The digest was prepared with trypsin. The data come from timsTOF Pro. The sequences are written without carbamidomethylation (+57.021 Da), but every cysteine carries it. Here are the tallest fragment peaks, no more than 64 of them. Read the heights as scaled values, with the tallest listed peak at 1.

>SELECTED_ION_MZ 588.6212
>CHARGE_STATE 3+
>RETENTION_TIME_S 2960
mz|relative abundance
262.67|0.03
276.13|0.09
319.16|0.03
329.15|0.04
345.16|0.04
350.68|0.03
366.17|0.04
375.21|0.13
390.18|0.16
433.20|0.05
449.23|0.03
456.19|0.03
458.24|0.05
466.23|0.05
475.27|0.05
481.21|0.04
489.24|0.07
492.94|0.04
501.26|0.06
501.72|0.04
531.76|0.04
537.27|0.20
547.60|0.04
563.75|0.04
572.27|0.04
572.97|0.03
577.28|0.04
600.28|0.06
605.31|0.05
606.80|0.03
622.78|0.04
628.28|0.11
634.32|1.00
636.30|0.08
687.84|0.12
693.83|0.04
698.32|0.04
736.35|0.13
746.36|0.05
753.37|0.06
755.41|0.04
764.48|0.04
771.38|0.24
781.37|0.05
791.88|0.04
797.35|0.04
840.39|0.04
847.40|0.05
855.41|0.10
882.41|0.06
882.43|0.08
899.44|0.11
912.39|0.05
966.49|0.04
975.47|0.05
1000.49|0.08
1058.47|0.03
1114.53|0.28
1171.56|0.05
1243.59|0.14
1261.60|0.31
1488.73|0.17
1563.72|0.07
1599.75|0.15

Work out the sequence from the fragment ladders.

The precursor, m/z 588.6212 with charge state 3+, has neutral mass 1762.842 Da.

From a start of water plus a proton (19.018), the y ions read from the C-terminal end:
y ion 319.16: +300.14 = possibly H + Y, or N + W
y ion 466.23: +147.07 = F
y ion 537.27: +71.04 = A
y ion 634.32: +97.05 = P
y ion 771.38: +137.06 = H
y ion 899.44: +128.06 = Q
y ion 1000.49: +101.05 = T
y ion 1114.53: +114.04 = N
y ion 1261.60: +147.07 = F
y ion 1488.73: +227.13 = possibly A + R, or L/I + N, or Q + V
Spacing between the final y ion and MH+: 275.12 = possibly F + Q, or K + M(+15.99)

b-ion ladder, read starting at the N-terminus, from a single proton (1.007):
b2 276.13: +275.12 = possibly F + Q, or K + M(+15.99)
b3 390.18: +114.05 = N

Joining the ladders at b 390.18 and y 1261.60: 113.08 = L/I

Combined: <gap 275.12>NLFNTQHPAF<gap 300.14>. These steps give only the mass of each gap. Leu and Ile weigh the same, so both are written L.

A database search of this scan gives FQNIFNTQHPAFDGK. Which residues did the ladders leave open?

275.12 Da is FQ, whose residues add up to 275.127.
300.14 Da is DGK, whose residues add up to 300.143.
Whole peptide: calculated 1762.843 Da, measured 1762.842.

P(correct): 0.99
Assigned peaks:
  276.13 b2
  319.16 y3
  375.21 internal-NIF
  390.18 b3
  466.23 y4
  489.24 internal-NIFN
  537.27 y5
  622.78 y11-NH3++
  634.32 y6
  687.84 y12++
  736.35 y13-NH3++
  746.36 b6-H2O
  753.37 y7-H2O
  771.38 y7
  847.40 b7-H2O
  882.41 y8-NH3
  882.43 precursor++
  899.44 y8
  975.47 b8-H2O
  1000.49 y9
  1114.53 y10
  1243.59 y11-H2O
  1261.60 y11
  1488.73 y13
  1599.75 b14-H2O